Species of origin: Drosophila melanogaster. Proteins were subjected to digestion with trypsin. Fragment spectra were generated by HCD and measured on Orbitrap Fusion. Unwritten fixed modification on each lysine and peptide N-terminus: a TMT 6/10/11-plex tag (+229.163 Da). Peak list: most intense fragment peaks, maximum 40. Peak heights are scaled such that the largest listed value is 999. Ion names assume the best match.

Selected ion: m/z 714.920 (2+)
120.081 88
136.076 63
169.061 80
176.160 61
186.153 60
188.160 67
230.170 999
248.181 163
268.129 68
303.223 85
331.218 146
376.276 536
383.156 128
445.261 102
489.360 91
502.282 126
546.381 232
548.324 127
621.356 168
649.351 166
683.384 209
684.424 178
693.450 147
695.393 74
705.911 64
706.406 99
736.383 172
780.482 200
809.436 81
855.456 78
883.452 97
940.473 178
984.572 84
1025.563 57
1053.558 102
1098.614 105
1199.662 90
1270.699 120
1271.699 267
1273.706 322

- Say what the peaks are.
  120.081 (imm F); 230.170 (intact tag); 303.223 (a1); 331.218 (b1); 376.276 (y1); 445.261 (b2); 489.360 (y2); 502.282 (b3); 546.381 (y3); 621.356 (a4); 649.351 (b4); 693.450 (y4); 705.911 (precursor-H2O++); 706.406 (precursor-NH3++); 736.383 (b5); 780.482 (y5); 855.456 (a6); 883.452 (b6); 940.473 (b7); 984.572 (y7); 1025.563 (a8); 1053.558 (b8); 1098.614 (y8)

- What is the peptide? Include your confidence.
  TNGFSFGLK
Probability correct: 90%
Lower-ranked matches: none found

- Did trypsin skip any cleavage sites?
  Zero missed sites.